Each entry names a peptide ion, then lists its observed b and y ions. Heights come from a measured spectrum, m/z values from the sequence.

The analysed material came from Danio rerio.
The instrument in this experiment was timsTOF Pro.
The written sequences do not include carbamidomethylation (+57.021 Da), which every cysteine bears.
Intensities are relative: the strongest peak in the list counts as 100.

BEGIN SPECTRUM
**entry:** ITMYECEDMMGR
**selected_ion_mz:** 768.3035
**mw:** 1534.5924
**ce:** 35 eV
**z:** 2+
m/z | интенсивность | отнесение
---: | ---: | ---:
215.139 | 31 | b2+
232.140 | 34 | y2+
346.180 | 30 | b3+
363.181 | 42 | y3+
494.221 | 9 | y4+
509.243 | 12 | b4+
609.248 | 100 | y5+
638.285 | 42 | b5+
738.291 | 55 | y6+
898.322 | 98 | y7+
927.359 | 41 | b7+
1027.364 | 58 | y8+
1042.386 | 8 | b8+
1190.427 | 54 | y9+
1321.468 | 38 | y10+
1422.516 | 18 | y11+
END SPECTRUM

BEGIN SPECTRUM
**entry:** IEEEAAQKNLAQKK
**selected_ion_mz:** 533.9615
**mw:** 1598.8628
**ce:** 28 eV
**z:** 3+
m/z | интенсивность | отнесение
---: | ---: | ---:
243.134 | 66 | b2+
275.208 | 55 | y2+
372.177 | 41 | b3+
403.266 | 59 | y3+
415.266 | 55 | y7++
474.303 | 32 | y4+
479.296 | 43 | y8++
514.814 | 59 | y9++
550.333 | 52 | y10++
572.256 | 27 | b5+
587.388 | 35 | y5+
614.854 | 52 | y11++
643.293 | 34 | b6+
679.375 | 100 | y12++
701.430 | 58 | y6+
743.897 | 51 | y13++
771.352 | 55 | b7+
829.525 | 29 | y7+
957.584 | 35 | y8+
1013.490 | 10 | b9+
1099.658 | 23 | y10+
END SPECTRUM

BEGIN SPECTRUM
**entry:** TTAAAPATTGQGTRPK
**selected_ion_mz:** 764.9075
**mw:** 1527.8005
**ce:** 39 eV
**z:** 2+
m/z | интенсивность | отнесение
---: | ---: | ---:
203.103 | 53 | b2+
274.140 | 35 | b3+
345.177 | 66 | b4+
416.214 | 100 | b5+
501.314 | 44 | y4+
513.267 | 23 | b6+
558.336 | 73 | y5+
584.304 | 10 | b7+
685.352 | 35 | b8+
686.394 | 10 | y6+
743.416 | 15 | y7+
844.464 | 48 | y8+
945.511 | 20 | y9+
1016.548 | 12 | y10+
1113.601 | 62 | y11+
1184.638 | 11 | y12+
1255.675 | 11 | y13+
END SPECTRUM

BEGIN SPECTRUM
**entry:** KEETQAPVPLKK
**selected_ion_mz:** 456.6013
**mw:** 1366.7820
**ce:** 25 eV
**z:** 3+
m/z | интенсивность | отнесение
---: | ---: | ---:
243.176 | 13 | y4++
258.145 | 11 | b2+
275.208 | 28 | y2+
308.650 | 12 | b5++
341.237 | 11 | y6++
344.169 | 15 | b6++
376.755 | 11 | y7++
387.187 | 9 | b3+
388.292 | 17 | y3+
392.695 | 10 | b7++
442.230 | 7 | b8++
485.345 | 100 | y4+
488.235 | 18 | b4+
584.413 | 11 | y5+
616.294 | 33 | b5+
620.351 | 3 | y11++
681.466 | 7 | y6+
687.331 | 15 | b6+
752.503 | 2 | y7+
784.384 | 7 | b7+
883.452 | 4 | b8+
END SPECTRUM

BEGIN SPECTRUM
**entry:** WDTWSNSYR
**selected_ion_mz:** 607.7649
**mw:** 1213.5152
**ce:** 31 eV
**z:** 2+
m/z | интенсивность | отнесение
---: | ---: | ---:
302.114 | 28 | b2+
338.182 | 10 | y2+
403.161 | 66 | b3+
425.214 | 28 | y3+
539.257 | 100 | y4+
626.289 | 63 | y5+
676.273 | 4 | b5+
812.369 | 22 | y6+
913.416 | 35 | y7+
1028.443 | 15 | y8+
END SPECTRUM

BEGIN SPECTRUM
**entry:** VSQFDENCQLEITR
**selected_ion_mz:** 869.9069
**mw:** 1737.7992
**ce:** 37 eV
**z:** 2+
m/z | интенсивность | отнесение
---: | ---: | ---:
276.167 | 38 | y2+
315.166 | 100 | b3+
389.251 | 81 | y3+
462.235 | 47 | b4+
518.293 | 87 | y4+
577.262 | 64 | b5+
631.377 | 47 | y5+
706.304 | 15 | b6+
759.436 | 47 | y6+
820.347 | 20 | b7+
919.467 | 26 | y7+
1033.510 | 66 | y8+
1108.436 | 7 | b9+
1162.552 | 28 | y9+
1221.521 | 14 | b10+
1277.579 | 9 | y10+
1424.647 | 23 | y11+
END SPECTRUM

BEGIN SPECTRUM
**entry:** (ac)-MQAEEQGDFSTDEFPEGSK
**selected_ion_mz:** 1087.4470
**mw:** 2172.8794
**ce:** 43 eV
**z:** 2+
m/z | интенсивность | отнесение
---: | ---: | ---:
291.166 | 100 | y3+
302.117 | 49 | b2+
373.154 | 55 | b3+
420.209 | 56 | y4+
502.197 | 37 | b4+
517.262 | 47 | y5+
631.239 | 26 | b5+
664.330 | 76 | y6+
759.298 | 47 | b6+
793.373 | 45 | y7+
816.319 | 47 | b7+
908.400 | 25 | y8+
931.346 | 21 | b8+
1009.447 | 12 | y9+
1096.479 | 22 | y10+
1243.548 | 49 | y11+
1543.655 | 22 | y14+
END SPECTRUM

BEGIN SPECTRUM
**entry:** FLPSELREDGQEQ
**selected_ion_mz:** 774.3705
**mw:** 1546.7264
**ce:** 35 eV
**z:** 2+
m/z | интенсивность | отнесение
---: | ---: | ---:
261.160 | 28 | b2+
276.119 | 58 | y2+
358.213 | 20 | b3+
404.178 | 17 | y3+
445.245 | 49 | b4+
461.199 | 85 | y4+
574.287 | 49 | b5+
576.226 | 15 | y5+
687.371 | 72 | b6+
705.269 | 57 | y6+
861.370 | 78 | y7+
972.515 | 32 | b8+
974.454 | 42 | y8+
1087.542 | 68 | b9+
1103.496 | 37 | y9+
1190.528 | 66 | y10+
1272.622 | 48 | b11+
1287.581 | 100 | y11+
1400.665 | 14 | y12+
END SPECTRUM

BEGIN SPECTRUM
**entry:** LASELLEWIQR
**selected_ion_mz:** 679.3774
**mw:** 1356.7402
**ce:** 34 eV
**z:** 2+
m/z | интенсивность | отнесение
---: | ---: | ---:
272.160 | 24 | b3+
303.178 | 100 | y2+
401.203 | 45 | b4+
416.262 | 94 | y3+
514.287 | 59 | b5+
602.341 | 94 | y4+
627.371 | 64 | b6+
731.383 | 90 | y5+
756.414 | 17 | b7+
844.468 | 49 | y6+
942.493 | 17 | b8+
957.552 | 63 | y7+
1055.577 | 19 | b9+
1086.594 | 8 | y8+
1173.626 | 23 | y9+
1244.663 | 48 | y10+
END SPECTRUM

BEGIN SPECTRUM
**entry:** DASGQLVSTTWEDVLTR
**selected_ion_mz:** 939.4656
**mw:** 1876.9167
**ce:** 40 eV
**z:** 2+
m/z | интенсивность | отнесение
---: | ---: | ---:
274.103 | 3 | b3+
276.167 | 9 | y2+
331.125 | 12 | b4+
389.251 | 23 | y3+
459.183 | 28 | b5+
488.319 | 19 | y4+
572.267 | 100 | b6+
603.346 | 15 | y5+
671.336 | 53 | b7+
732.389 | 21 | y6+
758.368 | 40 | b8+
859.416 | 4 | b9+
918.468 | 15 | y7+
960.463 | 10 | b10+
1019.516 | 11 | y8+
1120.563 | 8 | y9+
1207.595 | 32 | y10+
1306.664 | 21 | y11+
END SPECTRUM

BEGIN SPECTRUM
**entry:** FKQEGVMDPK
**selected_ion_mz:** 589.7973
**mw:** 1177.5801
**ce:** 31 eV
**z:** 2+
m/z | интенсивность | отнесение
---: | ---: | ---:
244.166 | 47 | y2+
276.171 | 32 | b2+
359.193 | 5 | y3+
404.229 | 46 | b3+
490.233 | 28 | y4+
533.272 | 19 | b4+
589.301 | 24 | y5+
590.293 | 100 | b5+
646.323 | 46 | y6+
689.362 | 63 | b6+
775.365 | 50 | y7+
820.402 | 14 | b7+
903.424 | 35 | y8+
935.429 | 45 | b8+
1031.519 | 13 | y9+
END SPECTRUM

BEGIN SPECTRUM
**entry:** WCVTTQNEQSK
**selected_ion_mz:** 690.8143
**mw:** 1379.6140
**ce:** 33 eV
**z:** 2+
m/z | интенсивность | отнесение
---: | ---: | ---:
347.117 | 62 | b2+
362.203 | 64 | y3+
446.186 | 100 | b3+
491.246 | 33 | y4+
547.233 | 11 | b4+
605.289 | 43 | y5+
648.281 | 47 | b5+
733.348 | 24 | y6+
776.340 | 11 | b6+
834.395 | 55 | y7+
890.383 | 31 | b7+
935.443 | 47 | y8+
1034.511 | 60 | y9+
1194.542 | 49 | y10+
END SPECTRUM